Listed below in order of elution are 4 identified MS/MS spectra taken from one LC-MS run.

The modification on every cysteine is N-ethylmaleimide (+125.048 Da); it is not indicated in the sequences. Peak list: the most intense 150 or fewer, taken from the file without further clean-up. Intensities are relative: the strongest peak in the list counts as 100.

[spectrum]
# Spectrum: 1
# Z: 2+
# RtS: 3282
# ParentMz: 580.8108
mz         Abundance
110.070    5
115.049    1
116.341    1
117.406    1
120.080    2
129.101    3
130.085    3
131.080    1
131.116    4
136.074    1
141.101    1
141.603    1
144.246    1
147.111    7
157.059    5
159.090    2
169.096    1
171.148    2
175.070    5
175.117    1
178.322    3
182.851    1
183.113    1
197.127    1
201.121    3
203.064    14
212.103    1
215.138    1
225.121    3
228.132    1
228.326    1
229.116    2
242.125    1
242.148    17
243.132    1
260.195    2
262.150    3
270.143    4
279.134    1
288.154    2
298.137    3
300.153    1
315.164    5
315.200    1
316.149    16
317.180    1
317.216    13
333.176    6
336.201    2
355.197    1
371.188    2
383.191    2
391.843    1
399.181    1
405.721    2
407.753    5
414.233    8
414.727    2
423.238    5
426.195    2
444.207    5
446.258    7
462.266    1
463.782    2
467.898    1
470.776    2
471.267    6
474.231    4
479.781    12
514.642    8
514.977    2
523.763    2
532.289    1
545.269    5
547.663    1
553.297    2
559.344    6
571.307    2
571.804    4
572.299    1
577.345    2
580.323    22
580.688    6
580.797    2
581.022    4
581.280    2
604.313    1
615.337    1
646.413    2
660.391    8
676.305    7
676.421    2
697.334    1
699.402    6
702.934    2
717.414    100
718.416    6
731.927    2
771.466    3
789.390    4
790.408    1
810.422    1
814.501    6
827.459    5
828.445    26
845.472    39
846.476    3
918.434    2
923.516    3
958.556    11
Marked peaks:
147.111: y1
260.195: y2
317.216: y3
446.258: y4
559.344: y5
660.391: y6
717.414: y7
845.472: y8
423.238: y8(2+)
958.556: y9
479.781: y9(2+)
203.064: b2
316.149: b3
444.207: b4
129.101: y1-H2O
130.085: y1-NH3
699.402: y7-H2O
827.459: y8-H2O
828.445: y8-NH3
414.233: y8-H2O(2+)
414.727: y8-NH3(2+)
470.776: y9-H2O(2+)
471.267: y9-NH3(2+)
298.137: b3-H2O
426.195: b4-H2O
175.070: a2
288.154: a3
571.804: parent-H2O(2+)
197.127: internal-TL-H2O
201.121: internal-DL-CO
215.138: internal-TL
225.121: internal-LE-H2O
229.116: internal-DL
243.132: internal-LE
300.153: internal-LEG
718.416: y7 iso1
846.476: y8 iso1
Call: SDLQGTLEGLK [0.99]
Probably mixed in: AGLELMAPDSR [z=2] - y1 175.117, b3 242.148, y2 262.150, b4 371.188, y4 474.231, y5 545.269, y6 676.305, y7 789.390, y8 918.434

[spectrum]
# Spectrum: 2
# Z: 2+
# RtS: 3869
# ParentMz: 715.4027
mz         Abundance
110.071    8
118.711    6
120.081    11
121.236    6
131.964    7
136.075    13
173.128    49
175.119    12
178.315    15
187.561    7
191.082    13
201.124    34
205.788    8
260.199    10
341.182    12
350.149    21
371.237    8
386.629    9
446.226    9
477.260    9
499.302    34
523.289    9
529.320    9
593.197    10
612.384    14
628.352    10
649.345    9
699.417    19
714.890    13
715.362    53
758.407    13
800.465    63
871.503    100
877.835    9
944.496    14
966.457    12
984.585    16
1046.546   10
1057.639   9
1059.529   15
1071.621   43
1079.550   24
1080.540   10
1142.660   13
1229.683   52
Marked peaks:
175.119: y1
499.302: y4
612.384: y5
699.417: y6
800.465: y7
871.503: y8
984.585: y9
1071.621: y10
1142.660: y11
1229.683: y12
201.124: b2
446.226: b5
341.182: b4-H2O
173.128: a2
Call: TVSASIATSLPNLR [0.99]

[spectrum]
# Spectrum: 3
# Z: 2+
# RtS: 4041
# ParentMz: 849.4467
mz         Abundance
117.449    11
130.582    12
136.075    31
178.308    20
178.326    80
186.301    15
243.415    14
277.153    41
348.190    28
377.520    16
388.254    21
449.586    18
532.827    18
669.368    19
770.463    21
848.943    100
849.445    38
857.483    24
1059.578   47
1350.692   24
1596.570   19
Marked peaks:
388.254: y3
857.483: y7
1059.578: y9
1350.692: y11
277.153: b2
348.190: b3
849.445: parent(2+)
136.075: immonium Y
Call: LYAYQTTSPWVQIK [0.90]

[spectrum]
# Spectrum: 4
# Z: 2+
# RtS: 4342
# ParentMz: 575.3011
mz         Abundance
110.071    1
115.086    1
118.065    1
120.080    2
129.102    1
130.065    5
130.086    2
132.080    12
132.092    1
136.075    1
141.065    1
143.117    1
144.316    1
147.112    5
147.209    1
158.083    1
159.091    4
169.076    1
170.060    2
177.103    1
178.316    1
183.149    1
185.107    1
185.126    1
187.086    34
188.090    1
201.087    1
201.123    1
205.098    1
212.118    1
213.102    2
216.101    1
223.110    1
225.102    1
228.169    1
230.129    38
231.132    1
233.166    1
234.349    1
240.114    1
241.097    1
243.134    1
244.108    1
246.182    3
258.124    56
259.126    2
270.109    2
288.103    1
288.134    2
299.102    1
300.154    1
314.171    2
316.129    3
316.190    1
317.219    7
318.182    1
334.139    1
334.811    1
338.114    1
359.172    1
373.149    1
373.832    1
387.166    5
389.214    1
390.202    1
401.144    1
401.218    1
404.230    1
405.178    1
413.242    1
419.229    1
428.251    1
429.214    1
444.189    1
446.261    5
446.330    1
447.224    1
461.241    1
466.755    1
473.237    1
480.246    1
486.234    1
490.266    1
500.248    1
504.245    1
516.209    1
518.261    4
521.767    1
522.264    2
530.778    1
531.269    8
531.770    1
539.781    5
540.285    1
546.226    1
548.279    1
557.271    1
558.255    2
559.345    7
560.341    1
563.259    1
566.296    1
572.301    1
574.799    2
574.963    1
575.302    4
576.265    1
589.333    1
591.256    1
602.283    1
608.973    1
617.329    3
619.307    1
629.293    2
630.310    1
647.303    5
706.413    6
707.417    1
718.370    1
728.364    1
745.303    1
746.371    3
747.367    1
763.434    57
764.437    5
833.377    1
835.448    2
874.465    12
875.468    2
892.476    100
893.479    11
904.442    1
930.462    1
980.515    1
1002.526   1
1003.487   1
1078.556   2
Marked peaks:
147.112: y1
246.182: y2
317.219: y3
446.261: y4
559.345: y5
706.413: y6
763.434: y7
892.476: y8
1078.556: y9
539.781: y9(2+)
258.124: b2
387.166: b3
444.189: b4
591.256: b5
833.377: b7
1003.487: b9
129.102: y1-H2O
130.086: y1-NH3
228.169: y2-H2O
428.251: y4-H2O
874.465: y8-H2O
530.778: y9-H2O(2+)
531.269: y9-NH3(2+)
240.114: b2-H2O
230.129: a2
359.172: a3
563.259: a5
566.296: parent-H2O(2+)
575.302: parent(2+)
177.103: internal-GF-CO
201.087: internal-EA
205.098: internal-GF
243.134: internal-LE
288.134: internal-WE-CO
300.154: internal-EAV
314.171: internal-LEA
316.129: internal-WE
318.182: internal-GFL
334.139: internal-EGF
373.149: internal-WEG
390.202: internal-FLE
413.242: internal-LEAV
447.224: internal-EGFL
461.241: internal-FLEA
120.080: immonium F
159.091: immonium W
231.132: a2 iso1
259.126: b2 iso1
531.770: y9-NH3(2+) iso1
540.285: y9(2+) iso1
707.417: y6 iso1
764.437: y7 iso1
875.468: y8-H2O iso1
893.479: y8 iso1
Call: AWEGFLEAVK [0.99]

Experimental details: Species listed for the study: Yarrowia lipolytica and Rhodotorula toruloides. The protease used was trypsin. Frag. method: HCD.